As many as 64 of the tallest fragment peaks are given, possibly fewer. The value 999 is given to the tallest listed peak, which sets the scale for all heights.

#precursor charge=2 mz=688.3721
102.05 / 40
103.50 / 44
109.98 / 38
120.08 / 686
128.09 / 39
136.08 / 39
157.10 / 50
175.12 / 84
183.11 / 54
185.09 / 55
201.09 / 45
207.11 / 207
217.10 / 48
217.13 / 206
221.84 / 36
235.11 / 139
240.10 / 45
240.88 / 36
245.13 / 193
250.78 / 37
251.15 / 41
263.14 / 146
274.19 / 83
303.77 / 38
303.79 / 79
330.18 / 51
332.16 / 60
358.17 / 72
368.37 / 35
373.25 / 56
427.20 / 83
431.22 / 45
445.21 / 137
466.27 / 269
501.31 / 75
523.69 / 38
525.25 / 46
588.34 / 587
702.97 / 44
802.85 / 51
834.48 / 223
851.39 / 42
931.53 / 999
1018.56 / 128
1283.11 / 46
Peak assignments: 175.12 y1 +R | 274.19 y2 +V | 373.25 y3 +V | 501.31 y4 +Q | 588.34 y5 +S | 834.48 y7 +FV | 931.53 y8 +P | 466.27 y8(2+) | 1018.56 y9 +S | 358.17 b3 +(pyro)-QVF | 445.21 b4 +S | 427.20 b4-H2O | 183.11 a2 | 330.18 a3 | 157.10 internal SP-CO | 185.09 internal SP | 207.11 internal FS-CO | 217.10 internal FS-H2O | 217.13 internal PF-CO | 235.11 internal FS | 245.13 internal PF | 332.16 internal FSP | 431.22 internal VFSP | 120.08 imm. F
Candidates:
  (pyro)-QVFSPFVSQVVR	0.99
Modified residues: cyclisation to pyroglutamate on the N-terminus | Theoretical neutral mass: 1374.7296 Da | Precursor mass error: +0.0 ppm | Share of listed intensity explained: 82% | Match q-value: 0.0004 | Protein: Alpha-mannosidase (LOC116289045, A0A6P8HGV7) | Residues the ladder does not order: Q1-F3, F6-V7

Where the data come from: The sample was sourced from Actinia fragacea. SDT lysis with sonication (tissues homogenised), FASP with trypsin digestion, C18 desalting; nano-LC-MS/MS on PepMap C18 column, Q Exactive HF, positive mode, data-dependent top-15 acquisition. Protein digestion was performed with trypsin. Instrument: Q Exactive HF; fragmentation: HCD.